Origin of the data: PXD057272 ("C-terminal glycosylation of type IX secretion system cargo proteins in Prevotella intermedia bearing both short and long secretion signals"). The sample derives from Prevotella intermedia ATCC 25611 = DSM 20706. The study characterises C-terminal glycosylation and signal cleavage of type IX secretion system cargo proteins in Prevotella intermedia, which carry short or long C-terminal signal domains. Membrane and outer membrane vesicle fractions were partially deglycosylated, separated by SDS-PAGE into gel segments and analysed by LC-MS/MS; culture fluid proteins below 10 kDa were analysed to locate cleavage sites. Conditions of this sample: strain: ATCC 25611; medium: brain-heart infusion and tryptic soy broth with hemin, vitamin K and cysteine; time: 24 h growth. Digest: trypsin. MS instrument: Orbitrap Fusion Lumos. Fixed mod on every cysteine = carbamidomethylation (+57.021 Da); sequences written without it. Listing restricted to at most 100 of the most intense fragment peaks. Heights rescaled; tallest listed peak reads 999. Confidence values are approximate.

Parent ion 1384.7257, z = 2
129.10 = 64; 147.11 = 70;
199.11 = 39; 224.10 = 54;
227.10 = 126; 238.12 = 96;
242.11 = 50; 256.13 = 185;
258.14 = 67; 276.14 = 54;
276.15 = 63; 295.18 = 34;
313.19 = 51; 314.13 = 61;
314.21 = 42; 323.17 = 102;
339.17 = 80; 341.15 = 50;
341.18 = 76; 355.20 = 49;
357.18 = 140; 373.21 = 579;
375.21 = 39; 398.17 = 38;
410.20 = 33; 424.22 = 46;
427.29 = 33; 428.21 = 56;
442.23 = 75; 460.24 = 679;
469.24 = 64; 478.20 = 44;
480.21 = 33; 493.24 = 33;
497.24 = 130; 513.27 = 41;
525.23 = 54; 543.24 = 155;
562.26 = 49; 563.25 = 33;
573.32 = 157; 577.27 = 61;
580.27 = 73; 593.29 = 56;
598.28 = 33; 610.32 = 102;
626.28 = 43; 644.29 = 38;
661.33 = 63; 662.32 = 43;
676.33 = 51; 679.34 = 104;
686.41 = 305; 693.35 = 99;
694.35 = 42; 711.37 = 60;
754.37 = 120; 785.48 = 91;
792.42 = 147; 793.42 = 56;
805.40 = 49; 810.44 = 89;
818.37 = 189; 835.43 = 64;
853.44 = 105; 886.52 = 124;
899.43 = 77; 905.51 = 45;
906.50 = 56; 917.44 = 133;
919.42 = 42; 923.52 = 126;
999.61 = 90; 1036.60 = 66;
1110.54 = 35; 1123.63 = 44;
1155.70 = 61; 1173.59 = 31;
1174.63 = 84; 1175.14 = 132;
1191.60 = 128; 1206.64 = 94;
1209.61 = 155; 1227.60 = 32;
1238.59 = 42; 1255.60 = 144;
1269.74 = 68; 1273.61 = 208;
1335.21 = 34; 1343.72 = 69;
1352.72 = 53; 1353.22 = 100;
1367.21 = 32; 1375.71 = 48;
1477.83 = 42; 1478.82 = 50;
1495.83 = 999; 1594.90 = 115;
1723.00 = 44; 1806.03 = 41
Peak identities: 147.11: y1 +K | 276.15: y2 +E | 373.21: y3 +P | 460.24: y4 +S | 573.32: y5 +I | 686.41: y6 +L | 785.48: y7 +V | 886.52: y8 +T | 999.61: y9 +L | 1155.70: y11 +GV | 1269.74: y12 +N | 1495.83: y14 +PE | 1594.90: y15 +V | 1723.00: y16 +K | 1206.64: y23^2+ | 256.13: b2 +(ac)-VN | 357.18: b3 +T | 598.28: b6 +PGS | 1273.61: b12 | 129.10: y1-H2O | 258.14: y2-H2O | 355.20: y3-H2O | 442.23: y4-H2O | 1477.83: y14-H2O | 1806.03: y17-CH4SO | 1174.63: y23-CH4SO^2+ | 238.12: b2-H2O | 339.17: b3-H2O | 493.24: b5-H2O | 580.27: b6-H2O | 679.34: b7-H2O | 1110.54: b11-CH4SO | 1209.61: b12-CH4SO | 1255.60: b12-H2O | 1352.72: parent-CH4SO^2+ | 1375.71: parent-H2O^2+ | 199.11: int TP | 224.10: int PGS-H2O | 227.10: int PE | 242.11: int PGS | 276.14: int M(ox)K | 314.13: int SPE | 314.21: int VLT | 341.15: int PEN | 341.18: int PGSV | 375.21: int M(ox)KV | 398.17: int PENG | 427.29: int LTVL | 428.21: int PGSVS | 478.20: int SDM(ox)K | 497.24: int PENGV | 543.24: int PGSVSD | 610.32: int PENGVL | 1175.14: y23-CH4SO^2+ isotope | 1353.22: parent-CH4SO^2+ isotope | 1478.82: y14-H2O isotope
Interpretation: (ac)-VNTPGSVSDM(ox)KVPENGVLTVLISPEK (prob. 0.85)
Calculated monoisotopic mass: 2767.4314 Da; Mass error: +2.0 ppm; Matched intensity: 70%